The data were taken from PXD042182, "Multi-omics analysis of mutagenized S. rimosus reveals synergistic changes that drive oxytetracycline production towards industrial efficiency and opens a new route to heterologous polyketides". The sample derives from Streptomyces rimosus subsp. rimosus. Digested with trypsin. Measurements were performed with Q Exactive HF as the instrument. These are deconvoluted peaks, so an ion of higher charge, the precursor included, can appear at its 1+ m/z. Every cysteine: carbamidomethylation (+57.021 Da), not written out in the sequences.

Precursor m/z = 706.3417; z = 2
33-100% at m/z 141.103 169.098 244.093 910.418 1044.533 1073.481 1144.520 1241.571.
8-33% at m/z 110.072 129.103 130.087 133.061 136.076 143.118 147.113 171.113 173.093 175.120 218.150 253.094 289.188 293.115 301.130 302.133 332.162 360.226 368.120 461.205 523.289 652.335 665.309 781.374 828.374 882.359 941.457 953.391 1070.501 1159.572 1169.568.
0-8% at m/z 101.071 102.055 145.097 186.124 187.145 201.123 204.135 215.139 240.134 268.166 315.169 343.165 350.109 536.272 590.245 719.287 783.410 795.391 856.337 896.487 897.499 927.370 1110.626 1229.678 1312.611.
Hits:
1. VAPAYEEEYAAAK, 99%
Modified residues: none; Calculated monoisotopic mass: 1410.6667 Da; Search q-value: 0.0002; Protein: 3D-(3,5/4)-trihydroxycyclohexane-1,2-dione hydrolase (iolD, A0ABY3Z897); Protein positions: 374-386
Peak annotations:
147.113	y1
218.150	y2
289.188	y3
360.226	y4
523.289	y5
652.335	y6
781.374	y7
910.418	y8
1073.481	y9
1144.520	y10
1241.571	y11
1312.611	y12
171.113	b2
268.166	b3
129.103	y1-H2O
130.087	y1-NH3
201.123	y2-NH3
143.118	a2
141.103	internal-AP-CO
169.098	internal-AP
240.134	internal-APA
293.115	internal-YE
332.162	internal-PAY
461.205	internal-PAYE
590.245	internal-PAYEE
719.287	internal-PAYEEE
102.055	E immonium
136.076	Y immonium